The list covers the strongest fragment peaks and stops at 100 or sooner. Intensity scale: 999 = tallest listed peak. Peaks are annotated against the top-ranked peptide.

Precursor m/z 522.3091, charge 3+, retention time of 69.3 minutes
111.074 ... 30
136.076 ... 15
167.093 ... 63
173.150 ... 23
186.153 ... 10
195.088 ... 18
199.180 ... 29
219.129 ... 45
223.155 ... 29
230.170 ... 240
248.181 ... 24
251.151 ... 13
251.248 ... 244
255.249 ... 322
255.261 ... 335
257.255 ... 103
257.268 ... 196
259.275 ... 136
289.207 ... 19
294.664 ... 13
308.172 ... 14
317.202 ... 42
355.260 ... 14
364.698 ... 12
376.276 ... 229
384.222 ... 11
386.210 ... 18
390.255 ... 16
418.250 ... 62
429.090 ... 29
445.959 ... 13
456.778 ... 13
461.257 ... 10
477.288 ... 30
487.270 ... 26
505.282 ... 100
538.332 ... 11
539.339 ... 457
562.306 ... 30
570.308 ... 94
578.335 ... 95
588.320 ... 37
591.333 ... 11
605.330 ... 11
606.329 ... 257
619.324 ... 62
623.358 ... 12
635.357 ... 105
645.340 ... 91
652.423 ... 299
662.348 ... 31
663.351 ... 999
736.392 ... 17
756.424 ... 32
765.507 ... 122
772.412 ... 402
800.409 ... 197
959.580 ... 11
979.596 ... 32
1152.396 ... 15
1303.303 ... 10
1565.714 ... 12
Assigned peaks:
y1 376.28
y2 539.34
y3 652.42
y4 765.51
y6 959.58
b1 317.20
b2 418.25
b3 505.28
b4 606.33
b5 663.35
b6 800.41
b3-18 487.27
b4-18 588.32
b5-18 645.34
a1 289.21
a2 390.26
a3 477.29
a4 578.34
a5 635.36
a6 772.41
int GH-28 167.09
int GH 195.09
int HL-28 223.16
int HL 251.15
int GHL 308.17
Imm-Y 136.08
cleaved tag 230.17
Proposed sequence: (tmt)-STSTGHLIYK(tmt)
Match probability: 0.99
Modified residues: a TMT 6/10/11-plex tag on the N-terminus and a TMT 6/10/11-plex tag on K10
Molecular formula: C65[13C]8H119N15[15N]2O20
Theoretical neutral mass: 1563.9026 Da
Bond coverage: 9 of 9
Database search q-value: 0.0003
Residues the ladder does not order: none

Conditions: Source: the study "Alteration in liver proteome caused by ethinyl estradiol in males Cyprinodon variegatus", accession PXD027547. The sample under study is from Cyprinodon variegatus. Conditions of this sample: run type: fraction series; material: liver; sex: male; TMT mix: 5 ethinyl estradiol 100 ng/L pools and 5 solvent control (DMSO) pools; time: 7 days exposure. Proteins were digested with trypsin. Instrument = LTQ Orbitrap Elite.